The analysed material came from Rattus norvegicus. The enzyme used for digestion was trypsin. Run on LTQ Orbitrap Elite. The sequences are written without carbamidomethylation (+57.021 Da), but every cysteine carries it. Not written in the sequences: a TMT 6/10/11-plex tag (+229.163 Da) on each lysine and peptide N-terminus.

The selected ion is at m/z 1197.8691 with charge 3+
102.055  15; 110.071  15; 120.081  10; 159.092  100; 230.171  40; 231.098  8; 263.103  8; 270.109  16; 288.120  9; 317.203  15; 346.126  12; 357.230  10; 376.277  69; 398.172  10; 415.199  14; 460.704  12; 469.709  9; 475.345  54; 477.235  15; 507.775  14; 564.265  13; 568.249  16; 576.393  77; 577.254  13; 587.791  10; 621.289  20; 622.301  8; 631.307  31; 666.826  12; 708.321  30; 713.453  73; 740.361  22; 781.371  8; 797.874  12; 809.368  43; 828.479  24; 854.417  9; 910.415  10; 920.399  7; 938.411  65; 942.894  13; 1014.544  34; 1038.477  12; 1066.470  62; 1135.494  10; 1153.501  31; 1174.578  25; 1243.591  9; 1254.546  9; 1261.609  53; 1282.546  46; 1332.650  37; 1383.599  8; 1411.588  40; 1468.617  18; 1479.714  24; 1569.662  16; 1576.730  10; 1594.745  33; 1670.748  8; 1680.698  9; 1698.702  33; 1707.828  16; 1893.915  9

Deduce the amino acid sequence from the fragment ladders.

With a charge of 3+, the precursor at m/z 1197.8691 amounts to 3590.585 Da as a neutral molecule.

From the C-terminus, the y series, with water plus one proton (19.018) as its origin:
y1 376.277: +357.259 = K(+229.16)
y2 475.345: +99.068 = V
y3 576.393: +101.048 = T
y4 713.453: +137.060 = H
y5 828.479: +115.026 = D
y? 1014.544: +186.065 = a gap that could be W, or A + D, or E + G
y? 1174.578: +160.034 = C(+57.02)
y? 1261.609: +87.031 = S
y? 1332.650: +71.041 = A
y? 1479.714: +147.064 = F
y? 1594.745: +115.031 = D
y? 1707.828: +113.083 = L/I
y? 1893.915: +186.087 = W
Last y -> MH+ (whole peptide): 1697.68 = unidentified residues

b-ion series, N-terminus onward, starting at 1.007 (a proton):
b1 317.203: +316.196 = S with the terminal +229.16
b2 477.235: +160.032 = C(+57.02)
b3 564.265: +87.030 = S
b4 621.289: +57.024 = G
b5 708.321: +87.032 = S
b6 809.368: +101.047 = T
b7 938.411: +129.043 = E
b8 1066.470: +128.059 = Q
b9 1153.501: +87.031 = S
b10 1282.546: +129.045 = E
b11 1411.588: +129.042 = E
b12 1468.617: +57.029 = G
b13 1569.662: +101.045 = T
b14 1698.702: +129.040 = E

What the steps support is SCSGSTEQSEEGTEWLDFASC[186.065]DHTVK; they leave the rest open. L is written for L/I.

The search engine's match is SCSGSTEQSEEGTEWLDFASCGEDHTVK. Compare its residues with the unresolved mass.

186.065 = GE (calculated 186.064)
Calculated mass 3590.582 Da; observed 3590.585 Da.

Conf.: 99%
Peak labels:
imm(E) 102.055
imm(H) 110.071
imm(F) 120.081
imm(W) 159.092
tag ion 230.171
internal TE 231.098
internal DF 263.103
internal EGT-H2O 270.109
internal EGT 288.120
b1+ 317.203
internal SEE 346.126
y4++ 357.230
y1+ 376.277
internal WLD 415.199
y2+ 475.345
b2+ 477.235
y7++ 507.775
b3+ 564.265
y3+ 576.393
y8++ 587.791
b4+ 621.289
y9-H2O++ 622.301
y9++ 631.307
y10++ 666.826
b5+ 708.321
y4+ 713.453
y11++ 740.361
a6+ 781.371
y12++ 797.874
b6+ 809.368
y5+ 828.479
y13++ 854.417
a7+ 910.415
b7-H2O+ 920.399
b7+ 938.411
y7+ 1014.544
a8+ 1038.477
b8+ 1066.470
b9-H2O+ 1135.494
b9+ 1153.501
y8+ 1174.578
y9-H2O+ 1243.591
a10+ 1254.546
y9+ 1261.609
b10+ 1282.546
y10+ 1332.650
y22-NH3++ 1383.599
b11+ 1411.588
b12+ 1468.617
y11+ 1479.714
b13+ 1569.662
y12-H2O+ 1576.730
y12+ 1594.745
b14-H2O+ 1680.698
b14+ 1698.702
y13+ 1707.828
y14+ 1893.915